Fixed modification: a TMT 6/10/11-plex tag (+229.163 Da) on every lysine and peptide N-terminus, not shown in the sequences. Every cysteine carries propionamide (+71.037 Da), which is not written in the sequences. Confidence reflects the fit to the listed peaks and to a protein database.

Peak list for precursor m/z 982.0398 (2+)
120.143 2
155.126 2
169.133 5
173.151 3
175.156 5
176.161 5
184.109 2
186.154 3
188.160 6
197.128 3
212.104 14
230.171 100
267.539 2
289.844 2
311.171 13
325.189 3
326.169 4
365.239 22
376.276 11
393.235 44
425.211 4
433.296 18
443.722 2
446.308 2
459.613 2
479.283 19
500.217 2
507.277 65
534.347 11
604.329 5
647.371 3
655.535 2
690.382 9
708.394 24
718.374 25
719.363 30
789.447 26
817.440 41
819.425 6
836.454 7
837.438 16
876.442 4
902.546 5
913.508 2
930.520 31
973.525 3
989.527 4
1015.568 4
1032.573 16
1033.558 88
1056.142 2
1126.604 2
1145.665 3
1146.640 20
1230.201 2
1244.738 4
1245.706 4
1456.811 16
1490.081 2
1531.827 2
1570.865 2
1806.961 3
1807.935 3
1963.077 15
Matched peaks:
376.276 → y1+ +K
433.296 → y2+ +G
534.347 → y3+ +T
708.394 → y4+ +C
837.438 → y5+ +Q(deam)
1033.558 → y7+ +PV
1146.640 → y8+ +L
1245.706 → y9+ +V
1456.811 → y11+ +PN
1570.865 → y12+ +N
393.235 → b1+ +Y
507.277 → b2+ +N
604.329 → b3+ +P
718.374 → b4+ +N
817.440 → b5+ +V
930.520 → b6+ +L
690.382 → y4-H2O+
819.425 → y5-H2O+
913.508 → b6-NH3+
365.239 → a1+
479.283 → a2+
789.447 → a5+
973.525 → p-NH3++
1963.077 → p+
169.133 → int. PV-CO
184.109 → int. NP-CO
197.128 → int. PV
212.104 → int. NP
311.171 → int. PNV
326.169 → int. PVQ(deam)
500.217 → int. PVQ(deam)C
230.171 → cleaved tag
First choice: YNPNVLPVQ(deam)CTGK
Certainty: high, 95%
Alternative assignments: nothing close
Calculated monoisotopic mass: 1962.0650 Da
Error: +0.0 ppm
Matched intensity: 83%
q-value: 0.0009
Source protein: Sodium/potassium-transporting ATPase subunit beta-1 (Atp1b1, P14094)
Position in protein: 205-217
Residues whose order the peaks leave open: P7-V8

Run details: The sample under study is from Mus musculus. The digestion used trypsin. Data acquired on LTQ Orbitrap Velos. Fragment m/z values are singly charged equivalents where a charge could be assigned, and as recorded otherwise.